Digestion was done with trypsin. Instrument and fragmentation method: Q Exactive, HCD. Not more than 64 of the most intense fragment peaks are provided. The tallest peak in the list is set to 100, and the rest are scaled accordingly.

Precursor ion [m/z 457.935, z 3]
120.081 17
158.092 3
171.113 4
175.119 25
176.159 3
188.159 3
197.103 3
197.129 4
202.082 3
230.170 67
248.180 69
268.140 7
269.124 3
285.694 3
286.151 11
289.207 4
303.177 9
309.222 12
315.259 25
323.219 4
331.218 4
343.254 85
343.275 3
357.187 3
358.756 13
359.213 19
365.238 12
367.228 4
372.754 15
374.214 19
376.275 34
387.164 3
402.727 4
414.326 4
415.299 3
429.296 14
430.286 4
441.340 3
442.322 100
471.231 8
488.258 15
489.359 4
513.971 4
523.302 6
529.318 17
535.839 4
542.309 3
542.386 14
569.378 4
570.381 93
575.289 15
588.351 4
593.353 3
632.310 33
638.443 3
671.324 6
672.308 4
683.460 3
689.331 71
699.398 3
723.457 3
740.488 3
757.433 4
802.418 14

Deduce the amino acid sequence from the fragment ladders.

Taking the precursor at m/z 457.935 with its charge of 3+, we get a neutral mass of 1370.783 Da.

y series (read from the C-terminus; start 19.018, water plus a proton):
y1 175.119: +156.101 = R
y2 303.177: +128.058 = Q
y3 374.214: +71.037 = A
y4 488.258: +114.044 = N
y5 575.289: +87.031 = S
y6 632.310: +57.021 = G
y7 689.331: +57.021 = G
y8 802.418: +113.087 = L/I
Beyond the last y ion, up to the whole peptide (MH+): 569.37 = a gap, left open

b-ion ladder, read starting at the N-terminus, from a single proton (1.007):
b1 343.254: +342.247 = L/I with the terminal +229.16
b2 442.322: +99.068 = V
b3 570.381: +128.059 = Q
b4 683.460: +113.079 = L/I
b5 740.488: +57.028 = G

For the matched peptide, (+229.16)-IVQLGGSNAQR, the calculated mass is 1370.783 Da. Note that the steps do not separate L from I.

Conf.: 99%
Annotated peaks:
m/z 158.092: y1-NH3
m/z 171.113: internal-LG
m/z 175.119: y1
m/z 202.082: internal-SN
m/z 230.170: tag ion
m/z 286.151: y2-NH3
m/z 303.177: y2
m/z 315.259: a1
m/z 343.254: b1
m/z 357.187: y3-NH3
m/z 374.214: y3
m/z 414.326: a2
m/z 442.322: b2
m/z 471.231: y4-NH3
m/z 488.258: y4
m/z 542.386: a3
m/z 570.381: b3
m/z 575.289: y5
m/z 632.310: y6
m/z 671.324: y7-H2O
m/z 672.308: y7-NH3
m/z 683.460: b4
m/z 689.331: y7
m/z 723.457: b5-NH3
m/z 740.488: b5
m/z 802.418: y8